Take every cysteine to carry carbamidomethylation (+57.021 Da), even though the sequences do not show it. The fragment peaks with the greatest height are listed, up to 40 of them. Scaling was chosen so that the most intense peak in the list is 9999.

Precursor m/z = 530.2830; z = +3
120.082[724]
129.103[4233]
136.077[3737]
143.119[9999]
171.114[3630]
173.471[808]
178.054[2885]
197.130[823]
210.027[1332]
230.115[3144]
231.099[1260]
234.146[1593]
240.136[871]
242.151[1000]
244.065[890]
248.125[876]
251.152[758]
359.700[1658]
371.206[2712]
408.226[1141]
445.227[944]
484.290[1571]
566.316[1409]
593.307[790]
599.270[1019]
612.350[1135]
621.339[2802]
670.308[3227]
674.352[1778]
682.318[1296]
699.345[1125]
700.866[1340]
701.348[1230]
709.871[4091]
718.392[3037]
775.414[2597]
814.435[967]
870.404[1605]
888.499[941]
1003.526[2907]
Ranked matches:
1. GLASEKDIYQIHSK (prob. 0.99)
Mods: none; Molecular formula: C70H113N19O23; Theoretical neutral mass: 1587.8257 Da; Bond coverage: 10 of 13; From protein: Putative mannose-1-phosphate guanylyltransferase (KsCSTR_34960, Q1Q6W7); Protein's organism: Kuenenia stuttgartiensis; Residues whose order the peaks leave open: G1-L2, S4-E5, S13-K14
Annotation: 234.146 y2, 371.206 y3, 484.290 y4, 612.350 y5, 775.414 y6, 888.499 y7, 1003.526 y8, 566.316 y9(2+), 674.352 y11(2+), 709.871 y12(2+), 171.114 b2, 242.151 b3, 701.348 b7, 814.435 b8, 129.103 y1-18, 700.866 y12-18(2+), 143.119 a2, 251.152 int IH, 136.077 Imm-Y

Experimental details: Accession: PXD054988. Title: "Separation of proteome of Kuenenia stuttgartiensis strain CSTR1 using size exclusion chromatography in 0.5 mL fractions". Organism(s): Candidatus Kuenenia stuttgartensis. Experimental condition: run type: fraction series; strain: CSTR1; material: cell extract; extract: size exclusion fraction F17 (0.5 mL); fraction: F17. Enzymatic digestion was performed using trypsin. Peptides were fragmented with HCD and the spectra were recorded on Orbitrap Fusion.